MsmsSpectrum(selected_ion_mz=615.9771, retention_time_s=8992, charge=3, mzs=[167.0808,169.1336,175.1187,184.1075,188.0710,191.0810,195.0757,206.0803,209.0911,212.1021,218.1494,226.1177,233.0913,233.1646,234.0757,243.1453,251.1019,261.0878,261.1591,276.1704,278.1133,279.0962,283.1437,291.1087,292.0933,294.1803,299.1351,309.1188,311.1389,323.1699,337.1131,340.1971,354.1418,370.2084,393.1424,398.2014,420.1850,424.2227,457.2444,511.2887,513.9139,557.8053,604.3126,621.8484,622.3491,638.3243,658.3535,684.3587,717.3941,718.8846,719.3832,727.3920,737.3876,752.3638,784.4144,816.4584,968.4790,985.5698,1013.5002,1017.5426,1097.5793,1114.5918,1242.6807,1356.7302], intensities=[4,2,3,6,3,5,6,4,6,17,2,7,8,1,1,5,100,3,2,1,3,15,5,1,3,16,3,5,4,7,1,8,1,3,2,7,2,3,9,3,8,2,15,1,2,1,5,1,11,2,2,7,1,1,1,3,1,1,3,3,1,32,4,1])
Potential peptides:
* DYNPNKPSNVLFYFK (confidence 0.99)
PTMs: none | Elemental formula: C88H124N20O24 | Calculated monoisotopic mass: 1844.9097 Da | Precursor error: -0.1 ppm | Explained intensity: 77% | Cleavages seen: 11 of 14 | From protein: Uncharacterized protein PA3922 (PA3922, Q9HX91) | Position in protein: 213-227 | Organism: Pseudomonas aeruginosa | Neutral mass: 1844.909 Da | Stretches of unproven order: D1-Y2, S8-N9, F14-K15
Peak annotations: 184.1075 is int. NP-CO; 212.1021 is int. NP; 233.1646 is int. LF-CO; 243.1453 is int. NK; 251.1019 is a(2); 261.0878 is b(2)-H2O; 261.1591 is int. LF; 276.1704 is y(2)-H2O; 278.1133 is int. YN; 279.0962 is b(2); 283.1437 is int. FY-CO; 294.1803 is y(2); 299.1351 is int. PSN; 311.1389 is int. FY; 340.1971 is int. PNK; 393.1424 is b(3); 398.2014 is int. PSNV; 424.2227 is int. LFY; 457.2444 is y(3); 511.2887 is int. PSNVL; 557.8053 is y(9)²⁺; 604.3126 is y(4); 621.8484 is y(10)²⁺; 638.3243 is int. PNKPSN; 658.3535 is int. PSNVLF; 717.3941 is y(5); 718.8846 is y(12)-NH3²⁺; 719.3832 is y(12)-NH3²⁺ isotope; 727.3920 is y(12)²⁺; 784.4144 is y(13)²⁺; 816.4584 is y(6); 1017.5426 is y(8); 1097.5793 is y(9)-NH3; 1114.5918 is y(9); 1242.6807 is y(10); 1356.7302 is y(11)

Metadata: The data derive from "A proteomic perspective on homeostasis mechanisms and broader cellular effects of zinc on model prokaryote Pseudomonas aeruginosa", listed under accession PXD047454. The sample derives from Pseudomonas aeruginosa PAO1. Sample conditions: material: cells; medium: M9 minimal medium; time: 16 h (mid-log phase). Digestion enzyme: trypsin. Acquisition was done on Q Exactive.